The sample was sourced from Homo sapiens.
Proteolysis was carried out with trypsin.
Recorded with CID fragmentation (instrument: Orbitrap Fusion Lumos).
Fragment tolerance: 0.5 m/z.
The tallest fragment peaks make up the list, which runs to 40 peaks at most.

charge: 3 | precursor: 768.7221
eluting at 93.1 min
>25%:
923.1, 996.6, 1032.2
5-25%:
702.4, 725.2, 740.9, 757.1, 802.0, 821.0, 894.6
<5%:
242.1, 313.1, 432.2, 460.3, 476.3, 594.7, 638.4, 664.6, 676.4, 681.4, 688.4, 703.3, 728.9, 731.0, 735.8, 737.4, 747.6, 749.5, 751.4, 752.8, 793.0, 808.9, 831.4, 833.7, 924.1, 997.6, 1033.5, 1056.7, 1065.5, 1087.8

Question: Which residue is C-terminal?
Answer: R, that is, arginine.

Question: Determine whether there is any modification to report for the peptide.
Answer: Yes. To report: carbamidomethylation on C7 and a TMT 6/10/11-plex tag on K10.

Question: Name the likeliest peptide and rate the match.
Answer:
1. LQAFGFC[Carbamidomethyl]EYK[TMT6plex]EPESTLR | 99%

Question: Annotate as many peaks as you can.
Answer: 1032.2 y15^2 | 923.1 y13^2 | 996.6 y14^2 | 702.4 y6 | 821.0 y11^2 | 802.0 b11^2 | 894.6 y12^2 | 740.9 y10^2 | 688.4 y15^3 | 737.4 b10^2 | 676.4 y9^2 | 831.4 y7 | 313.1 b3 | 242.1 b2 | 460.3 b4 | 476.3 y4 | 703.3 y6 13C

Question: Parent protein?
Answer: RNA-binding protein 25 (RBM25, P49756), residues 126 to 142.

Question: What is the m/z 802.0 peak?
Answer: The peak at m/z 802.0 comes from b11^2, that is, the first 11 residues (LQAFGFCEYKE), charge 2+.